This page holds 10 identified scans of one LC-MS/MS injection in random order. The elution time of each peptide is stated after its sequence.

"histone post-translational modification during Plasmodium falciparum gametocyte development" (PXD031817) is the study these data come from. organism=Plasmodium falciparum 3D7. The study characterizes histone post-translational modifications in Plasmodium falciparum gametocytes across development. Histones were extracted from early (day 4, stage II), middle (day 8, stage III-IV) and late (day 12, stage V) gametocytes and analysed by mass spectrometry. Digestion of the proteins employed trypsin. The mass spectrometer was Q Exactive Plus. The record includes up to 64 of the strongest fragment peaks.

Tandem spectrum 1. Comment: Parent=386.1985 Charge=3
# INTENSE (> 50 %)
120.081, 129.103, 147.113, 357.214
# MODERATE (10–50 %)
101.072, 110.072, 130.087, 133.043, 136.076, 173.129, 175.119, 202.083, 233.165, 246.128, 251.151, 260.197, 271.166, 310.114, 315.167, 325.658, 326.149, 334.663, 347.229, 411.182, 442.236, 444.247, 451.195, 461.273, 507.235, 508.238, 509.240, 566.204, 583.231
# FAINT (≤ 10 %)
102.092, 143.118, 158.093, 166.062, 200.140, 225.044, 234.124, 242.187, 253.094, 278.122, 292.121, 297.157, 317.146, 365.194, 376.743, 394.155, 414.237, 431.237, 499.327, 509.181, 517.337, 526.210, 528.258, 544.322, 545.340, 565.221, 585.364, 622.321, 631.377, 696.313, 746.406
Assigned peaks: 147.113 is y(1) | 260.197 is y(2) | 347.229 is y(3) | 461.273 is y(4) | 631.377 is y(6) | 746.406 is y(7) | 442.236 is y(8)^2 | 411.182 is b(3) | 526.210 is b(4) | 583.231 is b(5) | 292.121 is b(5)^2 | 696.313 is b(6) | 129.103 is y(1)-H2O | 130.087 is y(1)-NH3 | 242.187 is y(2)-H2O | 444.247 is y(4)-NH3 | 365.194 is y(7)-NH3^2 | 565.221 is b(5)-H2O | 133.043 is a(1) | 246.128 is a(2) | 297.157 is int(INS-H2O) | 310.114 is int(HDG) | 315.167 is int(INS) | 110.072 is Imm-H
Leading candidate: C[+57.0215]IHDGINSIK
ID confidence: 99%
Elution time: 10.9 minutes

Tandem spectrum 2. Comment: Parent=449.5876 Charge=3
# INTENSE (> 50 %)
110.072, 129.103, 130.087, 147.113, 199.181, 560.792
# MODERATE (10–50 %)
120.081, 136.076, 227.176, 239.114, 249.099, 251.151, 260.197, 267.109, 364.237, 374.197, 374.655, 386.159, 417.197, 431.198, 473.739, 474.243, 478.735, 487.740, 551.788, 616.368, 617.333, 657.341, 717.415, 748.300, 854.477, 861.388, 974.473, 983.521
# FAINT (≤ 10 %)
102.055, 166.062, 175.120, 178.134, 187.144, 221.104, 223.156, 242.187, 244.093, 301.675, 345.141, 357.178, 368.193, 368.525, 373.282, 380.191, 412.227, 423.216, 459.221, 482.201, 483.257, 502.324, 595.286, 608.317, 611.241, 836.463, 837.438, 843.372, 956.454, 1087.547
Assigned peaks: 147.113 is y(1) | 260.197 is y(2) | 373.282 is y(3) | 187.144 is y(3)^2 | 502.324 is y(4) | 616.368 is y(5) | 717.415 is y(6) | 854.477 is y(7) | 983.521 is y(8) | 560.792 is y(9)^2 | 374.197 is y(9)^3 | 617.333 is y(10)^2 | 227.176 is b(2) | 364.237 is b(3) | 423.216 is b(7)^2 | 974.473 is b(8) | 487.740 is b(8)^2 | 1087.547 is b(9) | 129.103 is y(1)-H2O | 130.087 is y(1)-NH3 | 242.187 is y(2)-H2O | 836.463 is y(7)-H2O | 483.257 is y(8)-H2O^2 | 551.788 is y(9)-H2O^2 | 956.454 is b(8)-H2O | 478.735 is b(8)-H2O^2 | 199.181 is a(2) | 221.104 is int(HT-H2O) | 223.156 is int(LH-CO) | 239.114 is int(HT) | 244.093 is int(NE) | 249.099 is int(HE-H2O) | 251.151 is int(LH) | 267.109 is int(HE) | 345.141 is int(TNE) | 357.178 is int(NEI) | 380.191 is int(LHE) | 482.201 is int(EHTN) | 102.055 is Imm-E | 110.072 is Imm-H
Leading candidate: LLHEHTNEIIK
ID confidence: 99%
Elution time: 10.6 minutes

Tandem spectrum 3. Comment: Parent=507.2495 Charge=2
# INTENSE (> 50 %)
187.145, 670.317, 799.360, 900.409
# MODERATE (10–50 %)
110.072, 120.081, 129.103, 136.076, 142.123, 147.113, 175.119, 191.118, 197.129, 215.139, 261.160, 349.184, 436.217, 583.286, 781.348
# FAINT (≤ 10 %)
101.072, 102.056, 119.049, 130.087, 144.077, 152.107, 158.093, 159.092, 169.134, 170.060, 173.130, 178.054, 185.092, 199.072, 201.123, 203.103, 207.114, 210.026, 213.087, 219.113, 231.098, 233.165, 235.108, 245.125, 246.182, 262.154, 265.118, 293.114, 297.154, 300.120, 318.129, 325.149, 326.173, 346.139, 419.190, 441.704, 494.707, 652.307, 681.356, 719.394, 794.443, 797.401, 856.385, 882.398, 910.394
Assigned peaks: 175.119 is y(1) | 262.154 is y(2) | 349.184 is y(3) | 436.217 is y(4) | 583.286 is y(5) | 670.317 is y(6) | 799.360 is y(7) | 900.409 is y(8) | 215.139 is b(2) | 158.093 is y(1)-NH3 | 245.125 is y(2)-NH3 | 419.190 is y(4)-NH3 | 652.307 is y(6)-H2O | 781.348 is y(7)-H2O | 882.398 is y(8)-H2O | 441.704 is y(8)-H2O^2 | 197.129 is b(2)-H2O | 326.173 is b(3)-H2O | 187.145 is a(2) | 203.103 is int(TE-CO) | 207.114 is int(SF-CO) | 213.087 is int(TE-H2O) | 231.098 is int(TE) | 235.108 is int(SF) | 300.120 is int(TES-H2O) | 318.129 is int(TES) | 102.056 is Imm-E | 120.081 is Imm-F
Leading candidate: ITESFSSSR
ID confidence: 99%
Elution time: 11.7 minutes

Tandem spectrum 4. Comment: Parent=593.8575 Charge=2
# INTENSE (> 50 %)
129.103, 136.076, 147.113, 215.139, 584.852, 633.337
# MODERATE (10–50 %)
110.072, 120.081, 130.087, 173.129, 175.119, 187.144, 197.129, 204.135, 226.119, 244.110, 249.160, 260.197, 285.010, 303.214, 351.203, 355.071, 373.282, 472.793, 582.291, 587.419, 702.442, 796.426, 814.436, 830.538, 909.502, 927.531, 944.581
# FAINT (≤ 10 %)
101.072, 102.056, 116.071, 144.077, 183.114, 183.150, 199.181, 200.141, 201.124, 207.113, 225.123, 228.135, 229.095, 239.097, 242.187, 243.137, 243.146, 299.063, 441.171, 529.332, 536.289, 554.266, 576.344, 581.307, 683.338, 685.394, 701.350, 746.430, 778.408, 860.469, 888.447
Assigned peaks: 147.113 is y(1) | 260.197 is y(2) | 373.282 is y(3) | 587.419 is y(5) | 702.442 is y(6) | 830.538 is y(7) | 944.581 is y(8) | 472.793 is y(8)^2 | 529.332 is y(9)^2 | 243.137 is b(2) | 701.350 is b(6) | 814.436 is b(7) | 129.103 is y(1)-H2O | 130.087 is y(1)-NH3 | 242.187 is y(2)-H2O | 225.123 is b(2)-H2O | 582.291 is b(5)-H2O | 683.338 is b(6)-H2O | 796.426 is b(7)-H2O | 909.502 is b(8)-H2O | 102.056 is a(1) | 215.139 is a(2) | 584.852 is p-H2O^2 | 200.141 is int(LN-CO) | 228.135 is int(LN) | 243.146 is int(NK)
Leading candidate: ELNKDTILLK
ID confidence: 99%
Elution time: 15.8 minutes

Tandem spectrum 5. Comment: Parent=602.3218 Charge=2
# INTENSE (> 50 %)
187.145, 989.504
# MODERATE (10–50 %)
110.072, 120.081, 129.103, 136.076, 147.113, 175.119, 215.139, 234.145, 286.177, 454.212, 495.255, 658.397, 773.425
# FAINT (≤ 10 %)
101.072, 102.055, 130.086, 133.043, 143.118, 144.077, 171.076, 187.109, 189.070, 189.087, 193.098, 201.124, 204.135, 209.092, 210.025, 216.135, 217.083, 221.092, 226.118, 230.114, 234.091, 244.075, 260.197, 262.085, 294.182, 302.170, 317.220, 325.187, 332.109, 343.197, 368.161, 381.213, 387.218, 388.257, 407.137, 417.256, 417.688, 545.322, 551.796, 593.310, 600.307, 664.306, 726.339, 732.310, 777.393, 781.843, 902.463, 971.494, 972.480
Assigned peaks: 175.119 is y(1) | 417.256 is y(3) | 545.322 is y(4) | 658.397 is y(5) | 773.425 is y(6) | 387.218 is y(6)^2 | 902.463 is y(7) | 989.504 is y(8) | 495.255 is y(8)^2 | 551.796 is y(9)^2 | 215.139 is b(2) | 302.170 is b(3) | 971.494 is y(8)-H2O | 972.480 is y(8)-NH3 | 187.145 is a(2) | 593.310 is p-H2O^2 | 189.087 is int(SE-CO) | 201.124 is int(IS) | 217.083 is int(SE) | 332.109 is int(SED) | 101.072 is Imm-Q | 102.055 is Imm-E
Leading candidate: TISEDIQNKR
ID confidence: 99%
Elution time: 10.0 minutes

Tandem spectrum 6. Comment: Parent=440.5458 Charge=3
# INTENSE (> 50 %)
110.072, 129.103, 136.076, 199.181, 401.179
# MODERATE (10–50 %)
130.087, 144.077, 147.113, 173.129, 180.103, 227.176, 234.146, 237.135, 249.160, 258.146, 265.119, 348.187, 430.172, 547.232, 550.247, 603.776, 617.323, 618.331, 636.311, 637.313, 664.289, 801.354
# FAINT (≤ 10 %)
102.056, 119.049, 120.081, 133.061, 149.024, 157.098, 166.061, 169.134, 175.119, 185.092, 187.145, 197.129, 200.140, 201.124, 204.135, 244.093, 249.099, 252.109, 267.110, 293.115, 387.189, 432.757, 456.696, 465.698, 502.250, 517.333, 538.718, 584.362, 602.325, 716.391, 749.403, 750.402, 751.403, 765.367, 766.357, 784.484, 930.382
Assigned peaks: 147.113 is y(1) | 234.146 is y(2) | 348.187 is y(3) | 550.247 is y(5) | 664.289 is y(6) | 801.354 is y(7) | 401.179 is y(7)^2 | 930.382 is y(8) | 465.698 is y(8)^2 | 547.232 is y(9)^2 | 603.776 is y(10)^2 | 227.176 is b(2) | 129.103 is y(1)-H2O | 130.087 is y(1)-NH3 | 267.110 is y(5)-NH3^2 | 456.696 is y(8)-H2O^2 | 538.718 is y(9)-NH3^2 | 199.181 is a(2) | 252.109 is int(HN) | 265.119 is int(YE-CO) | 293.115 is int(YE) | 430.172 is int(YEH) | 102.056 is Imm-E | 110.072 is Imm-H | 136.076 is Imm-Y
Leading candidate: LIYEHNSDNSK
ID confidence: 99%
Elution time: 8.4 minutes

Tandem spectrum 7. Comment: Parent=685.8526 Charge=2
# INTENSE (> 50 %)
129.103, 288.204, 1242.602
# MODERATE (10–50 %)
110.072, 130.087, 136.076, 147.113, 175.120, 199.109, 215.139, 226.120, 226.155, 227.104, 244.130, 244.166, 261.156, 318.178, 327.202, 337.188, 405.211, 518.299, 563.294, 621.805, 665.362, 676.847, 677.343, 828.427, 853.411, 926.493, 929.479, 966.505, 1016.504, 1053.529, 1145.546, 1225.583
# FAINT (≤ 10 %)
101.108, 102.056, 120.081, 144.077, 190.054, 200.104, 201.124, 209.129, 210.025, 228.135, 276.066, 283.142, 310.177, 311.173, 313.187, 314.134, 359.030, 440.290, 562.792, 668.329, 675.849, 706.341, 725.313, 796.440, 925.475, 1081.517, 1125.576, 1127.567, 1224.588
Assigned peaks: 147.113 is y(1) | 261.156 is y(2) | 318.178 is y(3) | 405.211 is y(4) | 518.299 is y(5) | 665.362 is y(6) | 828.427 is y(7) | 929.479 is y(8) | 1016.504 is y(9) | 1145.546 is y(10) | 1242.602 is y(11) | 621.805 is y(11)^2 | 226.155 is b(2) | 706.341 is b(6) | 853.411 is b(7) | 1053.529 is b(9) | 1224.588 is b(11) | 129.103 is y(1)-H2O | 130.087 is y(1)-NH3 | 244.130 is y(2)-NH3 | 1225.583 is y(11)-NH3 | 209.129 is b(2)-NH3 | 337.188 is b(3)-H2O | 101.108 is a(1) | 327.202 is a(3) | 676.847 is p-H2O^2 | 677.343 is p-NH3^2 | 199.109 is int(PE-CO) | 201.124 is int(LS) | 227.104 is int(PE) | 314.134 is int(PES) | 725.313 is int(PESTYF) | 102.056 is Imm-E | 120.081 is Imm-F | 136.076 is Imm-Y
Leading candidate: KPESTYFLSGNK
ID confidence: 99%
Elution time: 13.3 minutes

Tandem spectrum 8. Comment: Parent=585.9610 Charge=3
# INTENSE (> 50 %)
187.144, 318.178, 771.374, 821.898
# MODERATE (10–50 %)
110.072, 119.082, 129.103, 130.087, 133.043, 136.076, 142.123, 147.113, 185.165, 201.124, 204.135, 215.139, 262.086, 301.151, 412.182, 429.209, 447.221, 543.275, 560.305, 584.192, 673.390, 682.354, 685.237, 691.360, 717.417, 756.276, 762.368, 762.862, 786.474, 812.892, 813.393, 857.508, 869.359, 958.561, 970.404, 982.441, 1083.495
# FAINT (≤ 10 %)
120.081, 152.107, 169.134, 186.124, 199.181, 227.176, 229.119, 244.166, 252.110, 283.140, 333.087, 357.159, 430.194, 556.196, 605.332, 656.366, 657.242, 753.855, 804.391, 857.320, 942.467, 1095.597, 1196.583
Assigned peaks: 147.113 is y(1) | 204.135 is y(2) | 318.178 is y(3) | 447.221 is y(4) | 560.305 is y(5) | 673.390 is y(6) | 786.474 is y(7) | 857.508 is y(8) | 958.561 is y(9) | 605.332 is y(11)^2 | 691.360 is y(13)^2 | 771.374 is y(14)^2 | 821.898 is y(15)^2 | 215.139 is b(2) | 970.404 is b(9) | 1083.495 is b(10) | 1196.583 is b(11) | 129.103 is y(1)-H2O | 130.087 is y(1)-NH3 | 186.124 is y(2)-H2O | 301.151 is y(3)-NH3 | 429.209 is y(4)-H2O | 430.194 is y(4)-NH3 | 543.275 is y(5)-NH3 | 656.366 is y(6)-NH3 | 682.354 is y(13)-H2O^2 | 762.368 is y(14)-H2O^2 | 762.862 is y(14)-NH3^2 | 812.892 is y(15)-H2O^2 | 357.159 is b(3)-H2O | 187.144 is a(2) | 199.181 is int(IL-CO) | 227.176 is int(IL) | 252.110 is int(NH) | 262.086 is int(TC[+57.0215]) | 333.087 is int(C[+57.0215]GD) | 110.072 is Imm-H | 133.043 is Imm-C(cam) | 813.393 is y(15)-H2O^2 iso1
Leading candidate: ITC[+57.0215]GDNHTAILLENGK
ID confidence: 99%
Elution time: 15.4 minutes

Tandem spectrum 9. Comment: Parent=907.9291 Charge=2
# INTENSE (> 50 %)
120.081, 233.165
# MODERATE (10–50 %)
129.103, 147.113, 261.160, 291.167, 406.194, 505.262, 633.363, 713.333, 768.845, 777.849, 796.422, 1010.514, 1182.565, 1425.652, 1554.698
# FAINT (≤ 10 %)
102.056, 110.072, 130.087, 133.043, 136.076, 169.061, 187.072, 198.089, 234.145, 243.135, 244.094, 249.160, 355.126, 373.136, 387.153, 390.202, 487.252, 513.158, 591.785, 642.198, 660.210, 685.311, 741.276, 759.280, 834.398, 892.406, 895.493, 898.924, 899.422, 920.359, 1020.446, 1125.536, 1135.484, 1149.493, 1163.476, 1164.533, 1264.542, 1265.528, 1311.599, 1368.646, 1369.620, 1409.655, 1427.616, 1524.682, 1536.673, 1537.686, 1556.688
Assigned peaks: 147.113 is y(1) | 234.145 is y(2) | 291.167 is y(3) | 406.194 is y(4) | 505.262 is y(5) | 633.363 is y(6) | 796.422 is y(7) | 895.493 is y(8) | 1010.514 is y(9) | 1125.536 is y(10) | 1182.565 is y(11) | 591.785 is y(11)^2 | 1311.599 is y(12) | 1368.646 is y(13) | 1425.652 is y(14) | 713.333 is y(14)^2 | 1554.698 is y(15) | 777.849 is y(15)^2 | 834.398 is y(16)^2 | 261.160 is b(2) | 390.202 is b(3) | 920.359 is b(9) | 1409.655 is b(13) | 1524.682 is b(14) | 129.103 is y(1)-H2O | 130.087 is y(1)-NH3 | 487.252 is y(5)-H2O | 1536.673 is y(15)-H2O | 1537.686 is y(15)-NH3 | 768.845 is y(15)-H2O^2 | 233.165 is a(2) | 898.924 is p-H2O^2 | 899.422 is p-NH3^2 | 169.061 is int(EG-H2O) | 187.072 is int(EG) | 243.135 is int(IE) | 244.094 is int(EGG) | 373.136 is int(EGGE) | 387.153 is int(GDDV) | 102.056 is Imm-E | 120.081 is Imm-F | 136.076 is Imm-Y
Leading candidate: FIEGGEGDDVYKVDGSK
ID confidence: 99%
Elution time: 16.1 minutes

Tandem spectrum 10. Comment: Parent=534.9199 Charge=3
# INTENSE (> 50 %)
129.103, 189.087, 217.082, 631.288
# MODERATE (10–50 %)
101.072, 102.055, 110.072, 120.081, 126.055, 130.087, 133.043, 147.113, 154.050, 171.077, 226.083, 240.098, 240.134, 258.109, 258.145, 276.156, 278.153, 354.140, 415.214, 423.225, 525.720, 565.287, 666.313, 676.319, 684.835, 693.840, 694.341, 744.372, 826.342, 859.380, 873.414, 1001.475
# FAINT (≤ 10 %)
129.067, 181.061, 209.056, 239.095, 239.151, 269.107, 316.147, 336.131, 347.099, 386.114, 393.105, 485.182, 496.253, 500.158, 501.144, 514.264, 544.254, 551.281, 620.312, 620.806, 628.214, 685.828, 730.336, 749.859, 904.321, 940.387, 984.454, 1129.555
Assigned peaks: 147.113 is y(1) | 278.153 is y(2) | 415.214 is y(3) | 544.254 is y(4) | 631.288 is y(5) | 316.147 is y(5)^2 | 744.372 is y(6) | 873.414 is y(7) | 1001.475 is y(8) | 565.287 is y(9)^2 | 693.840 is y(11)^2 | 217.082 is b(2) | 730.336 is b(6) | 859.380 is b(7) | 129.103 is y(1)-H2O | 130.087 is y(1)-NH3 | 984.454 is y(8)-NH3 | 620.312 is y(10)-H2O^2 | 620.806 is y(10)-NH3^2 | 684.835 is y(11)-H2O^2 | 189.087 is a(2) | 240.098 is int(EQ-H2O) | 258.109 is int(EQ) | 269.107 is int(HM) | 336.131 is int(SEH-H2O) | 354.140 is int(SEH) | 485.182 is int(SEHM) | 514.264 is int(EQKQ) | 101.072 is Imm-Q | 102.055 is Imm-E | 110.072 is Imm-H | 694.341 is y(11)^2 iso1
Leading candidate: SEEQKQEISEHMK
ID confidence: 99%
Apparently also in the isolation window: QNC[+57.0215]DQFEK [z=2] - 276.156 is y(2) | 423.225 is y(3) | 551.281 is y(4) | 666.313 is y(5) | 826.342 is y(6) | 940.387 is y(7)
Elution time: 8.5 minutes